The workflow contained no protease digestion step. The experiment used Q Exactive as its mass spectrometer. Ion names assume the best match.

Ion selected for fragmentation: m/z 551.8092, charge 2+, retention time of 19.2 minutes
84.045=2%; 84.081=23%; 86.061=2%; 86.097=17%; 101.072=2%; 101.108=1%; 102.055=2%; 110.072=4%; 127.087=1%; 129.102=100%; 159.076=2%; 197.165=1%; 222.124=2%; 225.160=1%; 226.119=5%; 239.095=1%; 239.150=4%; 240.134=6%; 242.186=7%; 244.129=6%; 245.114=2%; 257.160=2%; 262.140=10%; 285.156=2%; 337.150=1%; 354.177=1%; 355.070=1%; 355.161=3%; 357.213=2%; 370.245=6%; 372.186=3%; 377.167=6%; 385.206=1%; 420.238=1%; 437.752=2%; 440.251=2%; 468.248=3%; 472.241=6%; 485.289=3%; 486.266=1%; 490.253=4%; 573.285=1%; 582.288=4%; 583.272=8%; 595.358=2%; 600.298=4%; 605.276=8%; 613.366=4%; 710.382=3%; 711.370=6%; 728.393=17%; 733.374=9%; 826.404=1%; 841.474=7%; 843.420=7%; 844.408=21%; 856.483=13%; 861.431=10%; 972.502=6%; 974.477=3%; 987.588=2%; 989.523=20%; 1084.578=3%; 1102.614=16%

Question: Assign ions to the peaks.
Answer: y2 +KD (262.140) | y3 +D (377.167) | y4 +I (490.253) | y5 +D (605.276) | y6 +K (733.374) | y7 +Q (861.431) | y8 +K (989.523) | b2 +IK (242.186) | b3 +Q (370.245) | b5 +KD (613.366) | b7 +ID (841.474) | b8++ +K (485.289) | y2-H2O (244.129) | y2-NH3 (245.114) | y4-H2O (472.241) | y7-H2O (843.420) | y7-NH3 (844.408) | y8-NH3 (972.502) | y8-H2O++ (486.266) | b2-NH3 (225.160) | b5-H2O (595.358) | p (1102.614) | KDI internal (357.213) | QKD internal (372.186) | imm Q-NH3 (84.045) | imm K-NH3 (84.081) | imm L/I (86.097) | imm Q (101.072) | imm K (101.108)

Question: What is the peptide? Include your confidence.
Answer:
1. IKQKDIDKD	99%

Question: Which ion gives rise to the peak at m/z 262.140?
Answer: m/z: 262.140 | Ion: y2 | Description: the last 2 residues (KD), charge 1+

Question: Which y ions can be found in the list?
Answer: y2, y3, y4, y5, y6, y7 and y8.

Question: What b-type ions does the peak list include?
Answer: b2, b3, b5, b7 and b8.

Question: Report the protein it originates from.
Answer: SPARC (SPARC, P09486), residues 292 to 300.